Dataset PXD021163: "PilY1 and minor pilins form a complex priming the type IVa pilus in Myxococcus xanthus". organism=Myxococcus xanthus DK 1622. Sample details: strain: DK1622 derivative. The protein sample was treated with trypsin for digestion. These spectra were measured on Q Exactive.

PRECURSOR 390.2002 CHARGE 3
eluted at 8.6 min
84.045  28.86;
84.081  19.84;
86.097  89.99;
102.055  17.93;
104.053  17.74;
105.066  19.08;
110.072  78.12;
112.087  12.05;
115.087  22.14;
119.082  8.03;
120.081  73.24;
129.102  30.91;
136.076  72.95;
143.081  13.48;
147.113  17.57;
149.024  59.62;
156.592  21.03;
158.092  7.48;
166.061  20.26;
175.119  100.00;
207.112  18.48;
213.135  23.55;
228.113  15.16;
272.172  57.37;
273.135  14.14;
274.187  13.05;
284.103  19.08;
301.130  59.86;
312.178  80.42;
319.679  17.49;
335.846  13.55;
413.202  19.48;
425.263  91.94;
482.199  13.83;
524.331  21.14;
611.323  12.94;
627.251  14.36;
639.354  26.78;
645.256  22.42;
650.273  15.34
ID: YHTQDVLHR 0.99
PTMs: none; Formula: C51H77N17O15; From protein: Threonine--tRNA ligase (thrS, Q1D6E3); Residues: 363-371
Interpreted peaks: 84.045 -> Q-NH3 immonium; 86.097 -> L/I immonium; 110.072 -> H immonium; 112.087 -> R-NH3 immonium; 136.076 -> Y immonium; 156.592 -> y2++; 158.092 -> y1-NH3+; 175.119 -> y1+; 213.135 -> y3++; 273.135 -> a2+; 301.130 -> b2+; 312.178 -> y2+; 335.846 -> y8+++; 425.263 -> y3+; 482.199 -> int(HTQD); 524.331 -> y4+; 627.251 -> b5-H2O+; 639.354 -> y5+